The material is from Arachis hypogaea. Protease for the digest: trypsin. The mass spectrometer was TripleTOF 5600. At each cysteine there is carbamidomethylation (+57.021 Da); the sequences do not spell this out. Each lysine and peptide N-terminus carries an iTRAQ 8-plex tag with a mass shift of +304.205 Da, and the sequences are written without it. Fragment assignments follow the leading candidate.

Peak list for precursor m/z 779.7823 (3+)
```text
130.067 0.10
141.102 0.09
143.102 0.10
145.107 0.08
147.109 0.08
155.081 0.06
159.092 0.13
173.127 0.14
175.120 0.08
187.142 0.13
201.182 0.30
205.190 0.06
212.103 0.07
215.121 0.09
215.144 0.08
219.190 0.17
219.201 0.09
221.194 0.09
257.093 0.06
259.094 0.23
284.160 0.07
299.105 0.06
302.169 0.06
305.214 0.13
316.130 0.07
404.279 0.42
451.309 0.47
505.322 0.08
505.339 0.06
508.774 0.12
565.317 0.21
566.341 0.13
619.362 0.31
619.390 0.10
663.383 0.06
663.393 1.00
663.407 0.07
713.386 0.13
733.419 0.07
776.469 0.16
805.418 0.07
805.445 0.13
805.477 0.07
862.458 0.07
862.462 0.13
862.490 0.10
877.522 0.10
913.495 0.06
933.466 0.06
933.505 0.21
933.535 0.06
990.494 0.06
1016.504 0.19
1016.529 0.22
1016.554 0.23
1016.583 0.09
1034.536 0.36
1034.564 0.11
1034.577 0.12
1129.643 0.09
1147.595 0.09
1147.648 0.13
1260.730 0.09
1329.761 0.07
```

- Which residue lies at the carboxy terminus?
  K, lysine.

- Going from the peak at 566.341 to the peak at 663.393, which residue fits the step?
  Peak-to-peak difference 97.052; matches proline (P), residue mass 97.053.

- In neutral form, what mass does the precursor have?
  Multiplying (m/z − 1.00728) by 3 gives a neutral mass of 2336.325 Da.

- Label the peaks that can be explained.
  451.31 = y1+ +K; 566.34 = y2+ +D; 663.39 = y3+ +P; 776.47 = y4+ +L; 877.52 = y5+ +T; 404.28 = b1+ +V; 505.32 = b2+ +T; 619.36 = b3+ +N; 805.45 = b4+ +W; 862.46 = b5+ +G; 933.51 = b6+ +A; 1034.56 = b7+ +T; 1147.65 = b8+ +I; 1260.73 = b9+ +L; 1016.55 = b7-H2O+; 1129.64 = b8-H2O+; 1329.76 = b10-H2O+; 284.16 = int. SLT-H2O; 302.17 = int. SLT; 159.09 = imm(W)

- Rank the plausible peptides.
  #1 VTNWGATILSLTLPDK	0.99

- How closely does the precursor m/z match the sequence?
  Expected m/z 779.7928; deviation -13.4 ppm.

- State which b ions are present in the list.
  b1, b2, b3, b4, b5, b6, b7, b8 and b9.